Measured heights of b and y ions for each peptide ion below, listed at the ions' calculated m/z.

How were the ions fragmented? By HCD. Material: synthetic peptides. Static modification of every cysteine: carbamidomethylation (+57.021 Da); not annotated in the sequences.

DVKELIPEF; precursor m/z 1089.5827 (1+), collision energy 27
{698.408, 100} b6, {585.324, 66} b5, {472.240, 20} b4, {392.182, 14} y3, {505.266, 6} y4, {343.198, 6} b3,
{924.504, 3} b8, {795.461, 2} b7, {875.487, 2} y7, {974.556, 1} y8, {215.103, 1} b2, {295.129, 1} y2,
{618.350, 1} y5, {747.392, 1} y6

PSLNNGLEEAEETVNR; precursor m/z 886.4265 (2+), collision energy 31
{1076.485, 100} y9, {1246.591, 69} y11, {947.443, 63} y8, {818.400, 54} y7, {1360.634, 32} y12, {185.092, 31} b2,
{1474.677, 31} y13, {489.278, 30} y4, {618.321, 29} y5, {747.363, 29} y6, {1189.570, 28} y10, {412.219, 27} b4,
{289.162, 16} y2, {526.262, 14} b5, {298.176, 12} b3, {175.119, 11} y1, {388.230, 10} y3, {1587.761, 6} y14,
{825.410, 5} b8, {583.283, 5} b6, {954.453, 4} b9, {1674.793, 4} y15, {696.367, 4} b7, {1025.490, 3} b10,
{794.384, 3} y14 2+, {1154.532, 3} b11, {837.900, 1} y15 2+, {1283.575, 1} b12

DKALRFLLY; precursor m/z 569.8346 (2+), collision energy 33
{895.540, 100} y7, {844.504, 44} b7, {182.081, 36} y1, {824.503, 33} y6, {295.165, 23} y2, {957.588, 21} b8,
{422.756, 18} b7 2+, {479.298, 17} b8 2+, {711.419, 13} y5, {512.321, 12} y8 2+, {731.420, 12} b6, {244.129, 12} b2,
{584.352, 10} b5, {315.166, 8} b3, {366.214, 3} b6 2+, {428.250, 2} b4, {292.679, 1} b5 2+

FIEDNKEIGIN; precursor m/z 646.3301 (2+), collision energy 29
{133.061, 100} y1, {1031.500, 98} y9, {1046.515, 65} b9, {261.160, 64} b2, {902.458, 28} y8, {876.410, 22} b7,
{989.494, 20} b8, {1159.599, 20} b10, {787.431, 18} y7, {246.145, 12} y2, {390.202, 8} b3, {673.388, 7} y6,
{747.367, 7} b6, {619.272, 7} b5, {303.166, 7} y3, {416.250, 6} y4, {505.229, 3} b4, {1144.584, 3} y10,
{545.293, 2} y5

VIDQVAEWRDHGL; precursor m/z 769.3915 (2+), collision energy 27
{983.469, 100} y8, {456.245, 45} b4, {783.390, 43} y6, {663.315, 42} y11 2+, {1082.538, 37} y9, {213.160, 33} b2,
{1325.623, 32} y11, {597.310, 31} y5, {912.432, 30} y7, {605.802, 23} y10 2+, {328.187, 19} b3, {675.333, 18} b11 2+,
{703.844, 16} b12 2+, {326.182, 15} y3, {719.857, 14} y12 2+, {1212.601, 13} b10, {1210.596, 12} y10, {606.804, 9} b10 2+,
{541.773, 6} y9 2+, {626.351, 4} b6, {441.209, 4} y4

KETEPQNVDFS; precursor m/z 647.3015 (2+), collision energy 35
{1041.485, 100} b9, {488.235, 96} b4, {253.118, 84} y2, {713.346, 53} b6, {827.389, 50} b7, {258.145, 31} b2,
{926.458, 24} b8, {414.198, 20} b7 2+, {106.050, 19} y1, {806.368, 16} y7, {359.193, 14} b3, {463.733, 12} b8 2+,
{357.177, 10} b6 2+, {585.288, 9} b5, {368.145, 5} y3, {521.246, 2} b9 2+

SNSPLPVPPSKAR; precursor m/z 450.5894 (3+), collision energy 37
{655.389, 100} y6, {328.198, 94} y6 2+, {558.336, 68} y5, {851.510, 45} y8, {202.082, 35} b2, {279.672, 22} y5 2+,
{461.283, 14} y4, {175.119, 9} y1, {754.457, 7} y7, {289.114, 6} b3, {374.251, 4} y3, {964.594, 3} y9,
{499.251, 3} b5, {426.259, 3} y8 2+, {246.156, 2} y2, {386.167, 2} b4, {231.145, 1} y4 2+

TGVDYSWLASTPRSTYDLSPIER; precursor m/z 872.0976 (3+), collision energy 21
{846.931, 100} y15 2+, {1040.029, 80} y18 2+, {903.473, 70} y16 2+, {811.413, 70} y14 2+, {996.513, 55} y17 2+, {1179.074, 54} y20 2+,
{717.373, 37} y12 2+, {767.897, 29} y13 2+, {373.172, 28} b4, {1121.561, 28} y19 2+, {536.235, 22} b5, {258.145, 19} b3,
{922.430, 14} b8, {623.267, 14} b6, {159.076, 10} b2, {809.346, 10} b7, {1180.584, 10} y10, {993.468, 10} b9,
{714.414, 6} y6, {829.441, 6} y7, {1080.500, 5} b10, {1228.608, 4} y21 2+, {601.330, 3} y5, {514.298, 3} y4,
{950.939, 3} b17 2+, {175.119, 2} y1

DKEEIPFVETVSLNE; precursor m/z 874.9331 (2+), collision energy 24
{615.298, 100} b5, {1134.568, 45} y10, {262.103, 39} y2, {958.488, 23} b8, {1287.647, 18} b11, {462.219, 17} y4,
{791.378, 14} y7, {662.336, 10} y6, {1087.531, 9} b9, {502.214, 9} b4, {859.420, 8} b7, {375.187, 8} y3,
{801.406, 7} b14 2+, {644.327, 5} b11 2+, {687.843, 5} b12 2+, {561.288, 4} y5, {1188.578, 3} b10, {244.129, 3} b2,
{890.447, 3} y8, {373.172, 3} b3, {744.385, 3} b13 2+, {712.351, 3} b6, {148.060, 3} y1, {1374.679, 2} b12,
{594.793, 2} b10 2+, {544.269, 2} b9 2+, {1037.515, 1} y9, {1247.652, 1} y11, {1487.763, 1} b13, {479.748, 1} b8 2+

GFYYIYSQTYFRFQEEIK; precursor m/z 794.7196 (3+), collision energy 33
{869.925, 100} y13 2+, {926.467, 66} y14 2+, {368.160, 58} b3, {147.113, 49} y1, {1007.999, 46} y15 2+, {788.394, 43} y12 2+,
{260.197, 34} y2, {205.097, 28} b2, {1089.531, 17} y16 2+, {1096.579, 13} y8, {1360.690, 13} y10, {531.224, 12} b4,
{793.409, 11} y6, {389.239, 6} y3, {744.878, 6} y11 2+, {1259.642, 6} y9, {949.510, 5} y7, {518.282, 5} y4,
{646.341, 4} y5, {630.325, 4} y9 2+, {680.848, 3} y10 2+

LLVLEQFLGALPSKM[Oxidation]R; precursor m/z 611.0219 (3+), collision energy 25
{802.945, 100} y14 2+, {753.411, 63} y13 2+, {227.175, 40} b2, {696.869, 36} y12 2+, {326.244, 13} b3, {632.348, 12} y11 2+,
{859.487, 10} y15 2+, {634.334, 6} y5, {568.318, 4} y10 2+, {875.477, 3} y8, {317.671, 2} y5 2+, {439.328, 2} b4,
{438.242, 2} y8 2+, {494.784, 1} y9 2+, {988.561, 1} y9, {747.418, 1} y6, {818.455, 1} y7, {374.213, 1} y6 2+,
{1084.640, 1} b10, {843.497, 1} b7, {175.119, 1} y1, {409.731, 1} y7 2+, {1013.603, 1} b9

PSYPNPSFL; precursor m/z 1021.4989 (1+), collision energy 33
{463.255, 100} y4, {674.351, 58} y6, {559.251, 30} b5, {348.155, 23} b3, {185.092, 16} b2, {837.414, 16} y7,
{279.170, 16} y2, {577.298, 7} y5, {445.208, 6} b4, {366.202, 4} y3, {890.404, 4} b8, {743.336, 3} b7,
{132.102, 1} y1